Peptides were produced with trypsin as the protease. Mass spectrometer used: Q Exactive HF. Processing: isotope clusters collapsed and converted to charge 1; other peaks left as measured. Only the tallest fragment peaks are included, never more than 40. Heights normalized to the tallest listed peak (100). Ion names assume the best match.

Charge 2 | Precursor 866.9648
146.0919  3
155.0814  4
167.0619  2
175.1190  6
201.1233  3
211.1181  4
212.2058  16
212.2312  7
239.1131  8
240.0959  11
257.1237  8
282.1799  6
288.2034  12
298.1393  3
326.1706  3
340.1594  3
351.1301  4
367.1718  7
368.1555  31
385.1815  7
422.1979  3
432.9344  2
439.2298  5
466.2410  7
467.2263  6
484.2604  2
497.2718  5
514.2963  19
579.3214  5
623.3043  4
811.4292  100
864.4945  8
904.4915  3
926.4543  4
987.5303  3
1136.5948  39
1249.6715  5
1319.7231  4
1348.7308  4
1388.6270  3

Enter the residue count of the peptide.
Peptide length = 15 residues.

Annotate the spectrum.
y1 175.1190, b2-H2O 239.1131, b2-NH3 240.0959, b2 257.1237, y2 288.2034, int PAE 298.1393, int PLD 326.1706, b3-H2O 367.1718, b3-NH3 368.1555, b3 385.1815, b4-H2O 466.2410, b4-NH3 467.2263, y4-NH3 497.2718, y4 514.2963, b5-H2O 579.3214, int PLDPAE 623.3043, y7 811.4292, b8-H2O 904.4915, y8 926.4543, y10 1136.5948, y11 1249.6715, y12 1348.7308

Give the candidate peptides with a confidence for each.
1. QQQVLPLDPAEPEIR: almost certain

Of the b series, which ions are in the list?
b2 and b3.

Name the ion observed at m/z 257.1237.
m/z 257.1237: b2, the first 2 residues (QQ), charge 1+.

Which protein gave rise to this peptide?
Retinoic acid-induced protein 1 (RAI1, Q7Z5J4), residues 1562 to 1576.

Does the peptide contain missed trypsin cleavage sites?
None present.